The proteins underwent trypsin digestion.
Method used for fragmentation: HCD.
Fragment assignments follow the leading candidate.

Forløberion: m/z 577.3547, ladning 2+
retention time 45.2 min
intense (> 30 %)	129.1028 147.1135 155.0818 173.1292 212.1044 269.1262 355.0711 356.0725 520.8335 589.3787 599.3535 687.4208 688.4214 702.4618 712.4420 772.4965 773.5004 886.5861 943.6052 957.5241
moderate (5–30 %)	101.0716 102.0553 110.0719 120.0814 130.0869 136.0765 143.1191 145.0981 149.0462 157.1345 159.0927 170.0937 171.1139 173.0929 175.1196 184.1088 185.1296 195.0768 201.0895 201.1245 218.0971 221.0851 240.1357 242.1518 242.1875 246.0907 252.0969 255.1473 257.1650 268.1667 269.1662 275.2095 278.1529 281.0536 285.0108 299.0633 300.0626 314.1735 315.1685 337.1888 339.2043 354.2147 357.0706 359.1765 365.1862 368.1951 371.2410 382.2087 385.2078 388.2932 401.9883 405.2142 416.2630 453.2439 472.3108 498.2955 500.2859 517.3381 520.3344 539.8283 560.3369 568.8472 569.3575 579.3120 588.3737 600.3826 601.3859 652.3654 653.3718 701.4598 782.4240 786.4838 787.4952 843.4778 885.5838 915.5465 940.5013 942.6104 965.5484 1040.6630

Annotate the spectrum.
immonium E at 102.0553, y1-18 at 129.1028, y1-17 at 130.0869, y1 at 147.1135, a2 at 184.1088, b2-17 at 195.0768, b2 at 212.1044, internal GLA at 242.1518, b3-17 at 252.0969, internal PGL at 268.1667, b3 at 269.1262, y2 at 275.2095, internal IAE at 314.1735, internal PGLA at 339.2043, a4 at 354.2147, b4-17 at 365.1862, b4 at 382.2087, internal AIAE at 385.2078, y3 at 388.2932, b5 at 453.2439, y4 at 517.3381, y10^2 at 520.3344, prec-17^2 at 568.8472, y5 at 588.3737, y6 at 701.4598, y7 at 772.4965, y8 at 885.5838, y9 at 942.6104

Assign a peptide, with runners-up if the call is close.
NPGLAIAEIKK, 99%

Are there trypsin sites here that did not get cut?
The number of missed sites is 1: after K10.

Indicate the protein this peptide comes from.
Succinate dehydrogenase [ubiquinone] iron-sulfur subunit, mitochondrial (SDH2, P21801), residues 251 to 261.

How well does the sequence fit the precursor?
The calculated value is m/z 577.3506, and the resulting error is +7.1 ppm.

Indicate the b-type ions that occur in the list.
b2, b3, b4 and b5.